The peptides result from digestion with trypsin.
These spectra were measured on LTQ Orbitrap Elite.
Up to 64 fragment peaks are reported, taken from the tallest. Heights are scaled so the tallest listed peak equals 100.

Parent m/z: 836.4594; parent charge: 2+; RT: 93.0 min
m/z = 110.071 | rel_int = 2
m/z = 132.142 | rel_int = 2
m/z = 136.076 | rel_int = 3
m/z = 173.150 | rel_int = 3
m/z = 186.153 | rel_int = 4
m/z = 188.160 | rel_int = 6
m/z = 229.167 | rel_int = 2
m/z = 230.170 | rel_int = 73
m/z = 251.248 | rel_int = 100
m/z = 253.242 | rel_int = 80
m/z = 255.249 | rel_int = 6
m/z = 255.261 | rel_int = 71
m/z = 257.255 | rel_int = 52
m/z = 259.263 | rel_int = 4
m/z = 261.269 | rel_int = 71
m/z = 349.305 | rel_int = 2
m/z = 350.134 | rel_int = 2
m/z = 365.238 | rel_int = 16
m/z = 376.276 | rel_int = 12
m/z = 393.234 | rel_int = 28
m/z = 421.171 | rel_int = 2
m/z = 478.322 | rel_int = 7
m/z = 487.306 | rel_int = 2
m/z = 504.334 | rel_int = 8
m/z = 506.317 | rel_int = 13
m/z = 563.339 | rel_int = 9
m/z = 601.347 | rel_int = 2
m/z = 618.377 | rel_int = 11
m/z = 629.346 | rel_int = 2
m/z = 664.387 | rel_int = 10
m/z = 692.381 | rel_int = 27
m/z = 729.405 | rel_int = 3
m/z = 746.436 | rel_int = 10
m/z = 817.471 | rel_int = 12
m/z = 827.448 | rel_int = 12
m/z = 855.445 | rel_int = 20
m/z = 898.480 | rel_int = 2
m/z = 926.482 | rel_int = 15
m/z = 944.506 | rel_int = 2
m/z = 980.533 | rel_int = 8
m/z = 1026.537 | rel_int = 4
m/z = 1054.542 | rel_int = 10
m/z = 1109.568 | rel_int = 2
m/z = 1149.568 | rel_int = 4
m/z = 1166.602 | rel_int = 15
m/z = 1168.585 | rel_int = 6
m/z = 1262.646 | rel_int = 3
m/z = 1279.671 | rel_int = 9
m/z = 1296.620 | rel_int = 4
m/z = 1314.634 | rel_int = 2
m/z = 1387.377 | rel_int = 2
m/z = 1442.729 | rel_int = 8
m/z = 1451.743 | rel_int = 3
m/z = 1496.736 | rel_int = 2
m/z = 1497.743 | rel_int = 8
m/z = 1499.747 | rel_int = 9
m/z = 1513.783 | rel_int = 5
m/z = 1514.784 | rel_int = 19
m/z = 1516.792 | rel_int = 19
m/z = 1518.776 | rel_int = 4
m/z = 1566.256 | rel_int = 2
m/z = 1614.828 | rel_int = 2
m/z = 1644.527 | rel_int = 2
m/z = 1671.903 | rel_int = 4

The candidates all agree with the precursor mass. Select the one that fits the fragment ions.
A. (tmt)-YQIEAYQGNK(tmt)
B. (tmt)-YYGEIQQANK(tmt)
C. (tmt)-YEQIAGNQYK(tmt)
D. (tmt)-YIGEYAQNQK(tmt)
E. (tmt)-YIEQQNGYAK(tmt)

(D)

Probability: 0.99
Peak assignments: intact tag (230.170), b1 (393.234), b4 (692.381), b5 (855.445), a1 (365.238), b6 (926.482), y8 (1166.602), b2 (506.317), y5 (817.471), y1 (376.276), precursor-H2O++ (827.448), y3 (618.377), y4 (746.436), b7 (1054.542), a4 (664.387), b3 (563.339), y2 (504.334), y6 (980.533), a2 (478.322), b8 (1168.585), y8-NH3 (1149.568), precursor (1671.903), imm. Y (136.076), y4-NH3 (729.405), y9-NH3 (1262.646), y2-NH3 (487.306), internal-GEYA (421.171), y7 (1109.568), internal-GEY (350.134), y3-NH3 (601.347)